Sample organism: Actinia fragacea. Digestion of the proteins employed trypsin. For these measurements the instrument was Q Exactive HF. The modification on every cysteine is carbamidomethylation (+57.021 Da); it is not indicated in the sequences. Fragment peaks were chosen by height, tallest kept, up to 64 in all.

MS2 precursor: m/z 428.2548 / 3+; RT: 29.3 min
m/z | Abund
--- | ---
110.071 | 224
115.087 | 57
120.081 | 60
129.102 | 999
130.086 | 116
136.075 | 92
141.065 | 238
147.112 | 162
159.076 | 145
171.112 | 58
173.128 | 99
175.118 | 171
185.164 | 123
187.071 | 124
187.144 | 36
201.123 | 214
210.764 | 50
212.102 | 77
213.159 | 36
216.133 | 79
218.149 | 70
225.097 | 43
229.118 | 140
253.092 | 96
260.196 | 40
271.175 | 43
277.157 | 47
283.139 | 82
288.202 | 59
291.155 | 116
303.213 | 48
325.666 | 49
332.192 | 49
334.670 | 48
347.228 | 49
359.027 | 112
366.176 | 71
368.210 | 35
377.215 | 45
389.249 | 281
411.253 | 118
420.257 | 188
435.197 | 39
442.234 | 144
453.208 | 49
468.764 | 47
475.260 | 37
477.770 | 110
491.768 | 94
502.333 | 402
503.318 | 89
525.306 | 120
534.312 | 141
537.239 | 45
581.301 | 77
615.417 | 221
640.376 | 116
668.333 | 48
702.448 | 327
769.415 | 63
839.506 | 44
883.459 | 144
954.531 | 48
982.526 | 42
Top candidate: KSLDLFRLYK (90%)
Mods: none | Formula: C61H99N15O15 | Calculated mass: 1281.7445 Da | Precursor mass error: -1.5 ppm | Intensity explained: 30% | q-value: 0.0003 | Neutral mass: 1281.743 Da | Stretches of unproven order: K1-S2, L5-Y9
Fragment assignments:
120.08 → imm(F)
129.10 → y1-H2O
130.09 → y1-NH3
136.08 → imm(Y)
147.11 → y1
216.13 → b2
420.26 → y6^2
468.76 → y7-H2O^2
477.77 → y7^2
525.31 → y8-H2O^2
534.31 → y8^2
839.51 → y6
954.53 → y7
Probably co-isolated: ADLVNEHGVSIK/3 at m/z 427.90, with b2 187.07, y2 260.20, y3 347.23, y5 503.32, y6 640.38, y7 769.42, y8 883.46, y9 982.53